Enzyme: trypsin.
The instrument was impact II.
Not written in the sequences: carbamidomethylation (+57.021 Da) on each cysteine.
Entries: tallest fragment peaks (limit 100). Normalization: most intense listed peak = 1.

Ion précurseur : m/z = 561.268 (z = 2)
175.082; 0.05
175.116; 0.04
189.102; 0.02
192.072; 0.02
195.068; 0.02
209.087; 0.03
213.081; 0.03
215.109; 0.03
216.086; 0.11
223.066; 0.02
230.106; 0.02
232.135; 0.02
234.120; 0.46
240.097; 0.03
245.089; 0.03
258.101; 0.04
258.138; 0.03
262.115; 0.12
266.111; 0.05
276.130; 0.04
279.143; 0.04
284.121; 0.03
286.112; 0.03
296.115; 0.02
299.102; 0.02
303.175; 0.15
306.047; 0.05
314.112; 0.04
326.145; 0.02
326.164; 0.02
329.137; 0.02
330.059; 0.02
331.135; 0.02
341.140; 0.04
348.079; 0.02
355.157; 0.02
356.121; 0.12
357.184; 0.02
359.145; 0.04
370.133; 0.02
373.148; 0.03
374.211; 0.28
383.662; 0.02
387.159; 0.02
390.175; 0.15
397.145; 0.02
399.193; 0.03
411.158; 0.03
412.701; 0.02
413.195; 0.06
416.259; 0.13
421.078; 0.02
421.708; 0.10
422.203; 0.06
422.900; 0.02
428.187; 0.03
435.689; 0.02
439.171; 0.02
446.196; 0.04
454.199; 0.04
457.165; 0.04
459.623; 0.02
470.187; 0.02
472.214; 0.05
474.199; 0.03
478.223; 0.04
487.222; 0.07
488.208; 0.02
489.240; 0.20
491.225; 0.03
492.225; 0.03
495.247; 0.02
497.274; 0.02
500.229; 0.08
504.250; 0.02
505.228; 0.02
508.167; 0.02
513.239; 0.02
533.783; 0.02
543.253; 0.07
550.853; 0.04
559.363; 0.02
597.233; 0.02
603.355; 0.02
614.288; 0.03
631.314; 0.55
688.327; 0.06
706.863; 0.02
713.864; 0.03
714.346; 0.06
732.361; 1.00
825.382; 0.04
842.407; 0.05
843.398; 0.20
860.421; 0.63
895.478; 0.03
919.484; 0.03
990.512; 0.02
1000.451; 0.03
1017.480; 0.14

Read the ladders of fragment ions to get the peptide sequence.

The precursor has m/z 561.268 and charge 2+, which gives a neutral mass of 1120.521 Da.

From a start of water plus a proton (19.018), the y ions read from the C-terminal end:
y1 175.116: +156.098 = R
y3 374.211: +199.095 = maybe A + Q; order not shown
y4 489.240: +115.029 = D
y6 631.314: +142.074 = perhaps A + A
y7 732.361: +101.047 = T
y8 860.421: +128.060 = Q
Interval from the last y ion to the full peptide (MH+): 261.11 = maybe F + N; order not shown

For the b series, read from the N-terminus and start from a proton (1.007):
b2 262.115: +261.108 = maybe F + N; order not shown
b3 390.175: +128.060 = Q
b4 491.225: +101.050 = T

Together the steps give <gap 261.108>QT<gap 142.074>D<gap 199.095>R, with each open stretch written as its mass.

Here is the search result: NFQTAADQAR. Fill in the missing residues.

261.108 Da is NF, whose residues add up to 261.111.
142.074 Da is AA, whose residues add up to 142.074.
199.095 Da is QA, whose residues add up to 199.096.
Peptide mass: 1120.526 Da (calculated).

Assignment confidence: near certain
Interpreted peaks:
ion	m/z
y1	175.116
y3	374.211
y4	489.240
y6	631.314
y7	732.361
y8	860.421
y9++	504.250
b2	262.115
b3	390.175
b4	491.225
y3-NH3	357.184
y4-NH3	472.214
y5-NH3	543.253
y6-NH3	614.288
y7-H2O	714.346
y8-H2O	842.407
y8-NH3	843.398
y8-H2O++	421.708
y8-NH3++	422.203
y9-H2O++	495.247
b2-NH3	245.089
b3-NH3	373.148
b4-NH3	474.199
a2	234.120